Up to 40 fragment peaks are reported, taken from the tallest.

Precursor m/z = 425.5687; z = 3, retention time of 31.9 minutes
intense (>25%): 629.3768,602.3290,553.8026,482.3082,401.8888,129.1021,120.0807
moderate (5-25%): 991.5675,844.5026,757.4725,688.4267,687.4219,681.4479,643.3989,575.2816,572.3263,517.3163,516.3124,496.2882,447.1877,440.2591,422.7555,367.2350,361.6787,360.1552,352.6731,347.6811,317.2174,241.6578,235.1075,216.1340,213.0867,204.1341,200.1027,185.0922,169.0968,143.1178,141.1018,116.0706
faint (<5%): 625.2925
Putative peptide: APDFSKFPRLP (99%)
Modified residues: none
Elemental formula: C61H91N15O15
Theoretical neutral mass: 1273.6819 Da
Error: +1.9 ppm
Matched intensity: 69%
Bonds covered: 8 of 10
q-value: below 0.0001
Source protein: 1,4-dihydroxy-2-naphthoyl-CoA synthase (menB, B2UMY4)
Protein positions: 264-274
Species: Akkermansia muciniphila
Measured neutral mass: 1273.684 Da
Order not shown by the fragments: P8-L10
Identified fragments: 482.3082 y4, 120.0807 Imm-F, 629.3768 y5, 553.8026 y9^2, 401.8888 y10^3, 602.3290 y10^2, 213.0867 int(PD), 496.2882 y8^2, 844.5026 y7, 141.1018 a2, 757.4725 y6, 241.6578 y4^2, 235.1075 int(FS), 360.1552 int(PDF), 575.2816 int(PDFSK), 216.1340 int(SK), 447.1877 int(PDFS), 185.0922 int(PD-CO), 116.0706 y1, 991.5675 y8, 169.0968 b2, 422.7555 y7^2

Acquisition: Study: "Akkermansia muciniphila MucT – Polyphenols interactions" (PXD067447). The sample was prepared from Akkermansia muciniphila ATCC BAA-835. Conditions of this sample: strain: MucT (ATCC BAA-835); material: cells; medium: basal medium; treatment: vehicle control; time: 21 h. The proteins underwent trypsin digestion. The instrument was Orbitrap Exploris 480, and the fragmentation method was HCD.